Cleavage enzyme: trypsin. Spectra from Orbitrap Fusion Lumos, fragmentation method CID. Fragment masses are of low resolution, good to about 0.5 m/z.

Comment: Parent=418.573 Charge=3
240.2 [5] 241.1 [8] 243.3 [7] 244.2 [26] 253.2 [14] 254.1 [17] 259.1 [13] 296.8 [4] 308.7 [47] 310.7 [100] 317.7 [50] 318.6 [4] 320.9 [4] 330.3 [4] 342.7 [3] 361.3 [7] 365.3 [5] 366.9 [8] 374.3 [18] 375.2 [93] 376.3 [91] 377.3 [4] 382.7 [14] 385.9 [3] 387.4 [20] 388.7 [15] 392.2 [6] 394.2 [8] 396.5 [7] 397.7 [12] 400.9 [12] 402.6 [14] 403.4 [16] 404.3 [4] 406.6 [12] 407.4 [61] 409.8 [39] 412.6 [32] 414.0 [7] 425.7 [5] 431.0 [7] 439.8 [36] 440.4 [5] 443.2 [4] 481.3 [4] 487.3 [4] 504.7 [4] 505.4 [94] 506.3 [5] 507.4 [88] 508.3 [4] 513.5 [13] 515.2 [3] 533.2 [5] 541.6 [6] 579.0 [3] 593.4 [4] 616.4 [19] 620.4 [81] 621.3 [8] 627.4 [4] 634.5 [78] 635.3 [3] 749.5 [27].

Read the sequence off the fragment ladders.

In neutral form, the 3+ precursor at m/z 418.573 has a mass of 1252.697 Da.

Take water plus a proton (19.018) as the start and read the y series from the C-terminus:
y1 376.3: +357.3 = K(+229.16)
y2 505.4: +129.1 = E
y3 634.5: +129.1 = E
Mass difference, last y ion to MH+: 619.2 = a gap (residues unknown)

In the b series, reading runs from the N-terminus and begins at a proton (1.007):
b? 394.2: +393.2 = a gap (residues unknown)
b? 507.4: +113.2 = L/I
b? 620.4: +113.0 = L/I
b? 749.5: +129.1 = E
Difference between MH+ less water and the last b ion: 486.2 = a gap that fits E + K(+229.16) (order open)

These steps get as far as [393.2 Da]LLEEK[TMT6plex], leaving the gaps open. Leu and Ile weigh the same, so both are written L.

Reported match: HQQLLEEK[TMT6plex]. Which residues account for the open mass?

393.2 = HQQ (calculated 393.176)
Total: 1252.698 Da calculated, 1252.697 Da from the precursor.

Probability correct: 0.98
Ions assigned: 310.7 = b5^2, 505.4 = y2, 375.2 = b6^2, 376.3 = y1, 507.4 = b4, 620.4 = b5, 634.5 = y3, 317.7 = y3^2, 439.8 = b7^2, 412.6 = p-H2O^3, 749.5 = b6, 616.4 = y3-H2O, 374.3 = y4^2, 254.1 = b4^2, 253.2 = y2^2, 621.3 = b5 isotope, 394.2 = b3, 506.3 = y2 isotope, 508.3 = b4 isotope, 635.3 = y3 isotope